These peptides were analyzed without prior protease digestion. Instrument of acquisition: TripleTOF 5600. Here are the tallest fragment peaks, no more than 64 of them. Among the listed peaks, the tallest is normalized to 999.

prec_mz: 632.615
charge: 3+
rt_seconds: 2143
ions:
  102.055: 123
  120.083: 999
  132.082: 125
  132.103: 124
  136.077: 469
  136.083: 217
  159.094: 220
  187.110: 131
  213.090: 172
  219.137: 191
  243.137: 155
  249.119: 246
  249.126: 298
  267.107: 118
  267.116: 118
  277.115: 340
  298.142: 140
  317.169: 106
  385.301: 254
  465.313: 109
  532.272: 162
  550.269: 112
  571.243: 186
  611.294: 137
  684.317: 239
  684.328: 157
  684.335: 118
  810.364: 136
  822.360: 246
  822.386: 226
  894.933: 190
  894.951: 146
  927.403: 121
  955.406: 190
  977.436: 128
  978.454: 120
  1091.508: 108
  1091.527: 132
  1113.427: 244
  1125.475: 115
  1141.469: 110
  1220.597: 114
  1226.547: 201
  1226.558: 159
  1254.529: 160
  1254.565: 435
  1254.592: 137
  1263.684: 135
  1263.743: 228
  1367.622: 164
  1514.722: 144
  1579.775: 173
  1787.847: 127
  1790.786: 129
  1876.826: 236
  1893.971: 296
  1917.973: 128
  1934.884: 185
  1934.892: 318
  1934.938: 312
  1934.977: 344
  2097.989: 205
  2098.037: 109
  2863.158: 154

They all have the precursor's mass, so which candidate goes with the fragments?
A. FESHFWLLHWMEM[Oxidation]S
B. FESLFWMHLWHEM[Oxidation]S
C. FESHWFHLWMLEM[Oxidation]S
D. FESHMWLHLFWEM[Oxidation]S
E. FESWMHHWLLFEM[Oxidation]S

E, i.e. FESWMHHWLLFEM[Oxidation]S. Matched fragment ions of the b and y series: 5 for A, 6 for B, 5 for C, 5 for D and 11 for E.

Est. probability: 99%
Assignments: 102.055 (Imm-E); 120.083 (Imm-F); 159.094 (Imm-W); 249.126 (a2); 277.115 (b2); 571.243 (b8(2+)); 684.317 (b10(2+)); 810.364 (y12(2+)); 822.386 (b12(2+)); 927.403 (a7); 955.406 (b7); 1141.469 (b8); 1226.558 (a9); 1254.565 (b9); 1367.622 (b10); 1514.722 (b11); 1790.786 (b13)